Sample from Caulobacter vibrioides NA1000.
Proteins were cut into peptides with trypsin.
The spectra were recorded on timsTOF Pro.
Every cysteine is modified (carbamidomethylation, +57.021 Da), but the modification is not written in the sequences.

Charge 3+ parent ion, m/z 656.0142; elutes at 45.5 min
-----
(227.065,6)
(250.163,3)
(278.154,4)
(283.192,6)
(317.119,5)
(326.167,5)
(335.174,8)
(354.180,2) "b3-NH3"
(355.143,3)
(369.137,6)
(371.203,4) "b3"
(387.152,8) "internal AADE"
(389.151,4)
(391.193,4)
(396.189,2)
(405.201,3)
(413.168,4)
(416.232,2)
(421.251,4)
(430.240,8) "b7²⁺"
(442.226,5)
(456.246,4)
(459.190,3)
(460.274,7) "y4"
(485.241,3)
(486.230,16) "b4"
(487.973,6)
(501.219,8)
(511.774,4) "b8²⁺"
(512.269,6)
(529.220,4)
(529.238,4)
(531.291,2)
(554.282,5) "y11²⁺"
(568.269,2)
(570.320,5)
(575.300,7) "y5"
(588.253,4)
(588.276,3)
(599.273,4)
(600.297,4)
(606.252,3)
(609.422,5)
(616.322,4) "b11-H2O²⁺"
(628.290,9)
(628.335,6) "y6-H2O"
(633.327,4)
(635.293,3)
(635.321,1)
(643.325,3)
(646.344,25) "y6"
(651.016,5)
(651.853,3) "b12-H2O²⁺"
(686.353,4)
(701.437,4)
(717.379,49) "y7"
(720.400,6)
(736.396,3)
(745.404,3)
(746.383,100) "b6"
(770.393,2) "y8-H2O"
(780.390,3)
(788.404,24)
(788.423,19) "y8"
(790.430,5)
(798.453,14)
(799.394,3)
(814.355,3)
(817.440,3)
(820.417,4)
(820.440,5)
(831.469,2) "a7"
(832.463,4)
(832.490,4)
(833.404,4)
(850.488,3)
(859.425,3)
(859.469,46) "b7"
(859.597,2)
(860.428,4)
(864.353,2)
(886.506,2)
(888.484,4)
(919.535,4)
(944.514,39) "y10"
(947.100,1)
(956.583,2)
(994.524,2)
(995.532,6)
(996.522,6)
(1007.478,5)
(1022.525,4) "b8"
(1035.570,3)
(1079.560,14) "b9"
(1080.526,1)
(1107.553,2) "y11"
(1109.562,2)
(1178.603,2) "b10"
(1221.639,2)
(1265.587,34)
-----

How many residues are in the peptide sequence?
Residue count: 18.

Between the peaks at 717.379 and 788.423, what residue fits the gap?
Between the peaks lies a gap of 71.044, matching alanine (A), for which the residue mass is 71.037.

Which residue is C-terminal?
K = lysine.

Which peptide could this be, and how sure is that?
RVDDFILYGVAAADEAIK - 99%

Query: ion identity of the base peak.
Ion: b6. m/z: 746.383. Corresponds to the first 6 residues (RVDDFI), charge 1+.

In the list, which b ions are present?
b3, b4, b6, b7, b8, b9 and b10.

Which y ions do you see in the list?
y4, y5, y6, y7, y8, y10 and y11.

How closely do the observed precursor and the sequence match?
Theoretical m/z 656.0142; mass error 0.0 ppm.